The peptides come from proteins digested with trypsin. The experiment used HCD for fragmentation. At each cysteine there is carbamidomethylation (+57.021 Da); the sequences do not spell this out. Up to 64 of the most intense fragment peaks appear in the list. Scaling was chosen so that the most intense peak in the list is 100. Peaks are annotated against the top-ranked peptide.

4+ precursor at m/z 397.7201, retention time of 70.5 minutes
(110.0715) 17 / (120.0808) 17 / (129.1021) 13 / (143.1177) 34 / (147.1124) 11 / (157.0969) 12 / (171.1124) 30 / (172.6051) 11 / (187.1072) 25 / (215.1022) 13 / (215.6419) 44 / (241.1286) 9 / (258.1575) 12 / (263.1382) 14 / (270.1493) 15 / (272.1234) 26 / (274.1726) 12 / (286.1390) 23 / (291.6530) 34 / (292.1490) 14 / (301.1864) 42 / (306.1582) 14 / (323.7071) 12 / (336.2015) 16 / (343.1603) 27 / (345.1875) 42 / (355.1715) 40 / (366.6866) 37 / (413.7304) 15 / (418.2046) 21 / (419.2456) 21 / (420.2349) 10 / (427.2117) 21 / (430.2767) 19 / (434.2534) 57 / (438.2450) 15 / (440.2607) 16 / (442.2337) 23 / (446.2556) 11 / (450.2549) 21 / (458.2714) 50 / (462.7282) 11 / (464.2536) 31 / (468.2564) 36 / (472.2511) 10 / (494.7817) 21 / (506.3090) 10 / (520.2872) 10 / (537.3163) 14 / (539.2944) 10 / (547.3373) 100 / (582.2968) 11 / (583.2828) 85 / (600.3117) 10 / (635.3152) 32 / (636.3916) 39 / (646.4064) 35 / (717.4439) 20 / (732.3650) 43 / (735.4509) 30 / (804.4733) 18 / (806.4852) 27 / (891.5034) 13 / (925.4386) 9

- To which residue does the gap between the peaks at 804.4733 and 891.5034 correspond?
  The gap is 87.0301, which matches serine (S), residue mass 87.0320.

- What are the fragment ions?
  147.1124 = y1, 434.2534 = y3, 547.3373 = y4, 274.1726 = y4²⁺, 646.4064 = y5, 323.7071 = y5²⁺, 717.4439 = y6, 804.4733 = y7, 891.5034 = y8, 446.2556 = y8²⁺, 494.7817 = y9²⁺, 600.3117 = b5, 129.1021 = y1-H2O, 355.1715 = b3-NH3, 468.2564 = b4-NH3, 582.2968 = b5-H2O, 583.2828 = b5-NH3, 291.6530 = b5-H2O²⁺, 292.1490 = b5-NH3²⁺, 427.2117 = b8-H2O²⁺, 925.4386 = b9-NH3, 462.7282 = b9-H2O²⁺, 143.1177 = AV-CO internal, 171.1124 = AV internal, 272.1234 = PSS internal, 343.1603 = PSSA internal, 472.2511 = SRLD internal

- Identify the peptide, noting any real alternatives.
  QSRLDPSSAVLMRK
Chance of being right: 99%
Not ruled out: none

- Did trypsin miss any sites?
  Yes, 2: after R3 and R13.